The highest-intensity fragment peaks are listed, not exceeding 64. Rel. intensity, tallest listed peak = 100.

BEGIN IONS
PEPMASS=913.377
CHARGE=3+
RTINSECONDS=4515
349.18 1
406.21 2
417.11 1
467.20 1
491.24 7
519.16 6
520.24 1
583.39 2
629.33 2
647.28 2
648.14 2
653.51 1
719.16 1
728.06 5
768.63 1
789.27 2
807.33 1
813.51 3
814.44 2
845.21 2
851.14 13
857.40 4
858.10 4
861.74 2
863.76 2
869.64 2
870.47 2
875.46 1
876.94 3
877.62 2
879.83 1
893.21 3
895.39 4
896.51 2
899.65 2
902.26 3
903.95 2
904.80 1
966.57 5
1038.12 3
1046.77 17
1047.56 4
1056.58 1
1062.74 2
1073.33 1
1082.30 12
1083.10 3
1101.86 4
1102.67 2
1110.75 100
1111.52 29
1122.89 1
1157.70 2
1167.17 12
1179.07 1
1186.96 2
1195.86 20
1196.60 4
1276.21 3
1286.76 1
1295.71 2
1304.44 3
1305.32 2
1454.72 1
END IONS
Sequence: MGC(cam)GIGAC(cam)FAC(cam)VC(cam)HTNESETSYVK
Reliability: 99%
Alternative assignments: none
Chemical formula: C111H172N32O39S5; Monoisotopic mass: 2737.1063 Da; Cleavages seen: 12 of 23; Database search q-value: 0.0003; From protein: Dihydroorotate dehydrogenase B (NAD(+)), electron transfer subunit (pyrK, P25983); Position in protein: 218-241; Protein's organism: Bacillus subtilis; Observed mass: 2737.109 Da; Order not shown by the fragments: M1-G2, C11-V12, H14-E17, S18-K24
Marked peaks:
491.24	a5
519.16	b5
520.24	b5 M+1
648.14	y11^2
728.06	y12^2
813.51	y7
814.44	y7 M+1
851.14	y22^3
857.40	y14^2
893.21	y15^2
966.57	y16^2
1046.77	y17^2
1082.30	y18^2
1110.75	y19^2
1167.17	y20^2
1195.86	y21^2

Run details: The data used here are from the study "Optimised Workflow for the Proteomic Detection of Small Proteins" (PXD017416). Sample from Bacillus subtilis subsp. subtilis str. 168. Recorded for this sample: strain: 168 trp+; material: cells; extract: trypsin digest; method: LTQ Orbitrap Elite, CID. enzyme=trypsin. Fragmentation by CID. Fragments were measured at unit resolution, so match them within 0.5 m/z.